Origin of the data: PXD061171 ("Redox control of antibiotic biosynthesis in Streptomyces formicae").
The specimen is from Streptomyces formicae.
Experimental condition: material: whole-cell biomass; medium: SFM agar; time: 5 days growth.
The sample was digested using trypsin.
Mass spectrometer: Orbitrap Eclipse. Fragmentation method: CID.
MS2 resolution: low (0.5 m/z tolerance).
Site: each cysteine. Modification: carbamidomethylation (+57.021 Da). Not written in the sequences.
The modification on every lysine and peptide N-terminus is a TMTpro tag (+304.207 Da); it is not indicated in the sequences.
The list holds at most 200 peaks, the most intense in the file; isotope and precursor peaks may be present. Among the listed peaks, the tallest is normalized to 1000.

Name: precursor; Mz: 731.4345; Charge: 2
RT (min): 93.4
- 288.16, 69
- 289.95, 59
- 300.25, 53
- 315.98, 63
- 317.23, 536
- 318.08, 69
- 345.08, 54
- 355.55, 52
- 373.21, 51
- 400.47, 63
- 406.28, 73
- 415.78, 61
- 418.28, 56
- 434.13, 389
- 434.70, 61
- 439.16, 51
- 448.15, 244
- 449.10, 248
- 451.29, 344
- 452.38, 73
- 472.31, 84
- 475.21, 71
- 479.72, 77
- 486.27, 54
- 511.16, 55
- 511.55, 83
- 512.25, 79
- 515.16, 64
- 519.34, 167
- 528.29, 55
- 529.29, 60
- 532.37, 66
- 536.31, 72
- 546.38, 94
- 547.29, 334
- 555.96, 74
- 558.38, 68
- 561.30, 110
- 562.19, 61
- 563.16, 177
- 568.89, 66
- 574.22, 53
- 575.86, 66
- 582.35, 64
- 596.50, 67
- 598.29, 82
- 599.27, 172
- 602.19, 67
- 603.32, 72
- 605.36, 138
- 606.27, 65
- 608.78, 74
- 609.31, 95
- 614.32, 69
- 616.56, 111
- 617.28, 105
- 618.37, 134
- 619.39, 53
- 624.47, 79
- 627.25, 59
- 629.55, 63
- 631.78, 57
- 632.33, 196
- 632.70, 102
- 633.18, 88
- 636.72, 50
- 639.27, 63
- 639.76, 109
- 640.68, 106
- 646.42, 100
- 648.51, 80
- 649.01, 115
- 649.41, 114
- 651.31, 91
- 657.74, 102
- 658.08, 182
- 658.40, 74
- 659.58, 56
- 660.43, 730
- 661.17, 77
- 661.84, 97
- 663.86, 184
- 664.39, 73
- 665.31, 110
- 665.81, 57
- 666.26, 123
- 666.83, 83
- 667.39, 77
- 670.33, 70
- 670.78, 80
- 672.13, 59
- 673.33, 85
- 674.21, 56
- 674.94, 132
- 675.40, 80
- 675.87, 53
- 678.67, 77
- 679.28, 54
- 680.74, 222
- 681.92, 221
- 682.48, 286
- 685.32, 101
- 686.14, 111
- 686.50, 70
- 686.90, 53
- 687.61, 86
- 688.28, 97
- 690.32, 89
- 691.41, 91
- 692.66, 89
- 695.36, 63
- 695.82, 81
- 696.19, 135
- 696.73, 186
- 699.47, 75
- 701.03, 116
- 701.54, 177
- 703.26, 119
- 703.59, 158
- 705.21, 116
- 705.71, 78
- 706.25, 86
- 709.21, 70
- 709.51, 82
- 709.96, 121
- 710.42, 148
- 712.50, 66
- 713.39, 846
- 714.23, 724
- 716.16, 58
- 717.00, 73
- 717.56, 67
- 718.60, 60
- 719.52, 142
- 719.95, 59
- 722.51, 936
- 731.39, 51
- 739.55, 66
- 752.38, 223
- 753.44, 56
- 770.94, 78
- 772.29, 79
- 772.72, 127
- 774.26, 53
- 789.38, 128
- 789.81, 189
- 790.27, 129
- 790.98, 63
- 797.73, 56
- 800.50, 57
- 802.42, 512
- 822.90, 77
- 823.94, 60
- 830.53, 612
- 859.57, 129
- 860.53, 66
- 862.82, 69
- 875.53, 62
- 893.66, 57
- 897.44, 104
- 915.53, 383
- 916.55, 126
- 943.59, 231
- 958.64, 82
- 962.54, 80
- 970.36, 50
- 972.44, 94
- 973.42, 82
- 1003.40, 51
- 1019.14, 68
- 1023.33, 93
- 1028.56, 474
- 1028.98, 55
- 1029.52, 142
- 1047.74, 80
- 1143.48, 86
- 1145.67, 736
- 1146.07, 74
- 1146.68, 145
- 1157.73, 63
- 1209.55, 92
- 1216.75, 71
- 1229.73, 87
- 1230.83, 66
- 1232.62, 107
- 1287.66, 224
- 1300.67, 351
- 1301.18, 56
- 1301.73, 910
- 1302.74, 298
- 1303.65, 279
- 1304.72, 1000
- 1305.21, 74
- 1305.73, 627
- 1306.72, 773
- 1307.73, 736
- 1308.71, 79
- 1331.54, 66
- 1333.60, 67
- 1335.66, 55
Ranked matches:
  ELLAVISDAAR, 0.99
Modifications: only the fixed ones
Elemental formula: C58[13C]7H113N15[15N]2O20
Theoretical neutral mass: 1460.8523 Da
Precursor error: +1.4 ppm
Backbone bonds with an ion: 8 of 10
Protein: Chaperone protein ClpB (clpB, A0A291QCB4)
Location: 87-97
Organism: Streptomyces formicae
Neutral mass: 1460.854 Da
Stretches of unproven order: A4-V5, S7-D8
Assigned peaks: 722.51 p-H2O^2 | 713.39 b4-H2O | 1145.67 b8 | 660.43 b3 | 830.53 b5 | 317.23 y3 | 802.42 y8 | 1028.56 y10 | 434.13 b1 | 915.53 y9 | 547.29 b2 | 943.59 b6 | 1287.66 b10 | 632.33 y6 | 519.34 a2 or y5 | 916.55 y9 M+1 | 406.28 a1 | 1216.75 b9 | 614.32 y6-H2O | 529.29 b2-H2O